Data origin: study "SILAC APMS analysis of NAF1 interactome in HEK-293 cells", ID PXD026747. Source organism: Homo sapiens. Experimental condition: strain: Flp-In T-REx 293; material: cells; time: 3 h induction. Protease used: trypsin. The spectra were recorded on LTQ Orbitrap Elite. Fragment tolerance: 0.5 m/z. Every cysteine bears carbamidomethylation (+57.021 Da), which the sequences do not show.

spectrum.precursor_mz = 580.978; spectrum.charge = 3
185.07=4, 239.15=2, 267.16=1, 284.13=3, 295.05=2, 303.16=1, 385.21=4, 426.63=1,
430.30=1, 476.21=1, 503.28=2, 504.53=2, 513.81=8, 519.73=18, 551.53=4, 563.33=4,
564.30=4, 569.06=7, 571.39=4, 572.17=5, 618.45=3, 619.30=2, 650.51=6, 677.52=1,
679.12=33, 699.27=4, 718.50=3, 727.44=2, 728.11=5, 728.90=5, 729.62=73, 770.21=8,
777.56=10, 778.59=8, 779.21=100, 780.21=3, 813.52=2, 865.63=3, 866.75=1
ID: ALVTGYFMQVAHLER[+6.0201]
P(correct): 90%
PTMs: a heavy SILAC label on R15
Theoretical neutral mass: 1739.9124 Da
Bond coverage: 5 of 14
From protein: ATP-dependent RNA helicase DHX15 (DHX15, O43143)
Neutral mass: 1739.912 Da
Fragment annotation:
- y13++, 779.21
- y12++, 729.62
- y11++, 679.12
- y13+++, 519.73
- y13-H2O+++, 513.81
- y9++, 569.06
- y10++, 650.51
- b2, 185.07
- b4, 385.21
- b3, 284.13